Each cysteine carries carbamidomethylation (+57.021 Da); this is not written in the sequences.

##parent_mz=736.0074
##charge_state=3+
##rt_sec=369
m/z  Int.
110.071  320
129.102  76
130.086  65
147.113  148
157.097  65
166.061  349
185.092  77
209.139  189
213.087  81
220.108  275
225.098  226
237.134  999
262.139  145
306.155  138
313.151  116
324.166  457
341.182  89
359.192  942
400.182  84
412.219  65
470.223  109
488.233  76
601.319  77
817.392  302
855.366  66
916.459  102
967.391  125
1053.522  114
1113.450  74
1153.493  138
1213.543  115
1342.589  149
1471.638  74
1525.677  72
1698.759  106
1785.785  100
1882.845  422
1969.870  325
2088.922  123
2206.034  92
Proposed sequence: VHSPSGAVEECHVSELEPDK
Probability correct: 0.99
PTMs: only the fixed ones
Monoisotopic mass: 2205.0008 Da
Precursor error: -0.2 ppm
Explained intensity: 85%
Bonds covered: 15 of 19
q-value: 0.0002
Residues the ladder does not order: V1-H2, G6-V8, S14-E15
Fragment annotation: 110.071 (imm H), 129.102 (y_1-H2O), 130.086 (y_1-NH3), 147.113 (y_1), 157.097 (SP-CO internal), 185.092 (SP internal), 209.139 (a_2), 213.087 (PD internal), 225.098 (HS internal), 237.134 (b_2), 262.139 (y_2), 306.155 (b_3-H2O), 313.151 (PSGA internal), 324.166 (b_3), 341.182 (y_3-H2O), 359.192 (y_3), 412.219 (PSGAV internal), 470.223 (y_4-H2O), 488.233 (y_4), 601.319 (y_5), 817.392 (y_7), 916.459 (y_8), 1053.522 (y_9), 1153.493 (b_11), 1213.543 (y_10), 1342.589 (y_11), 1471.638 (y_12), 1698.759 (y_15), 1785.785 (y_16), 1882.845 (y_17), 1969.870 (y_18), 2088.922 (y_19-H2O)

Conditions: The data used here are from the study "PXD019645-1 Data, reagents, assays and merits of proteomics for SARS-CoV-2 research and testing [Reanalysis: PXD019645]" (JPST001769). Proteins were digested with trypsin. Instrument = Orbitrap Fusion Lumos.